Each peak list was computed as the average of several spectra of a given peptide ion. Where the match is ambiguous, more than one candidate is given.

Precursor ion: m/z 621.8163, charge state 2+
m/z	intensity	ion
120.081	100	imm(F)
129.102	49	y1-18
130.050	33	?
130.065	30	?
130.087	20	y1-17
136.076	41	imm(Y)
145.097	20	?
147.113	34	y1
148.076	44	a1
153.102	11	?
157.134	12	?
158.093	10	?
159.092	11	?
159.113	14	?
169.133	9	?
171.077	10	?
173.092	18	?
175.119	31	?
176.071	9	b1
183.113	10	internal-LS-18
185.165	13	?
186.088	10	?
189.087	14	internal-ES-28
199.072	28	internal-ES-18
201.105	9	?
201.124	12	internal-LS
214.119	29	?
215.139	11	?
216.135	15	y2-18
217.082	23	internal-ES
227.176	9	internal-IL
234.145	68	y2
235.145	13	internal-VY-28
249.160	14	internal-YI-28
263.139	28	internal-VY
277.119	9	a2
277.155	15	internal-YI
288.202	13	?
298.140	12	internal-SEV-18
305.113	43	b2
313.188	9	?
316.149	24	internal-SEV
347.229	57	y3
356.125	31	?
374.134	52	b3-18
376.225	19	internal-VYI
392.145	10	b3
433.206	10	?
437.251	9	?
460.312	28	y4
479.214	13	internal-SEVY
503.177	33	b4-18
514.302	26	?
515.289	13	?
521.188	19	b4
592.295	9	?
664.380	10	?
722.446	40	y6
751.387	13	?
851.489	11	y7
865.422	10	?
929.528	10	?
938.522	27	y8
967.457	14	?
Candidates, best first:
1) [Formyl]-FESEVYILSK (prob. 99%)
Share of listed intensity explained: 67%

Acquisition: Biological source: Escherichia coli. Acquired with HCD fragmentation.